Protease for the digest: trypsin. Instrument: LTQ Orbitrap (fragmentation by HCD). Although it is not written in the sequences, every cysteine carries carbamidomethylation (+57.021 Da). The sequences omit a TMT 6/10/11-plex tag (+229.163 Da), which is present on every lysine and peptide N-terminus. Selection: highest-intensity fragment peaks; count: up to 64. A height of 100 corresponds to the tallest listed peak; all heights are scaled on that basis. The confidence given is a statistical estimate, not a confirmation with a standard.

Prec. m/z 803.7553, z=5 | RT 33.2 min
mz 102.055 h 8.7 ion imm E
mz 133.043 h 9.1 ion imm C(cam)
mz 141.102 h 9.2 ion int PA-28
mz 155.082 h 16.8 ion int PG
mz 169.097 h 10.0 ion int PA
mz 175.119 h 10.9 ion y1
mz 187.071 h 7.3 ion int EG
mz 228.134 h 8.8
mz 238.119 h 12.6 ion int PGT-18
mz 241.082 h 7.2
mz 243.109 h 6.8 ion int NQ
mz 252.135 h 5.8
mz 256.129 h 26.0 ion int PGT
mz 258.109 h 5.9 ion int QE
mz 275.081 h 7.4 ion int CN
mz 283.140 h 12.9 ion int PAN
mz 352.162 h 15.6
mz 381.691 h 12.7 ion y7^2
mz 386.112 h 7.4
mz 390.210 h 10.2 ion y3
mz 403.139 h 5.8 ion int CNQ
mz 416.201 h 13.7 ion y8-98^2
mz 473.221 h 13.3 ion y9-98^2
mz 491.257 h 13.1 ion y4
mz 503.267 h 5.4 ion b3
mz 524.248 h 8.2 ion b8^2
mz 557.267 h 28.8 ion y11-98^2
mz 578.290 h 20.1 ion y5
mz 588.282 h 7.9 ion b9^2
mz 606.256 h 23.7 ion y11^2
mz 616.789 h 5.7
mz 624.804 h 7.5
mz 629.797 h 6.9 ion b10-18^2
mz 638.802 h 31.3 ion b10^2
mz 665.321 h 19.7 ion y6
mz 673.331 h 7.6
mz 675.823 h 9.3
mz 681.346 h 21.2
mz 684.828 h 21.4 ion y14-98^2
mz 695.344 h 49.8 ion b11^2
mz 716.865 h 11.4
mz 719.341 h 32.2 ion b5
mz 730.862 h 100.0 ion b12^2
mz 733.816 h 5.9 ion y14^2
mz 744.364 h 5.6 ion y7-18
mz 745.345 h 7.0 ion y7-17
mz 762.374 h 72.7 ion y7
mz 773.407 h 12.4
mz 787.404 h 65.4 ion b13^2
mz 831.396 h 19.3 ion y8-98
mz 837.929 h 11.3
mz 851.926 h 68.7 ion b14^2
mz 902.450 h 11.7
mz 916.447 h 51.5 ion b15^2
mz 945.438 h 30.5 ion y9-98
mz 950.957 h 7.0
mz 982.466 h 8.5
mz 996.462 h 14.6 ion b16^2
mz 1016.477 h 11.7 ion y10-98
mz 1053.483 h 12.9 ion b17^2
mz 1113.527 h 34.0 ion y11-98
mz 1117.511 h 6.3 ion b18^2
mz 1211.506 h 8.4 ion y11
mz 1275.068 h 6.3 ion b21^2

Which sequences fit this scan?
GSETDGRDQTIALEECNQEGEPGTPANS(ph)PSSTSQR (0.99)

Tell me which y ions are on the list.
y1, y3, y4, y5, y6, y7, y11 and y14.

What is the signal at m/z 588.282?
The m/z 588.282 peak is b9^2, meaning the first 9 residues (GSETDGRDQ), charge 2+.

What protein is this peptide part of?
Immunoglobulin superfamily member 1 (IGSF1, Q8N6C5), residues 1293 to 1327.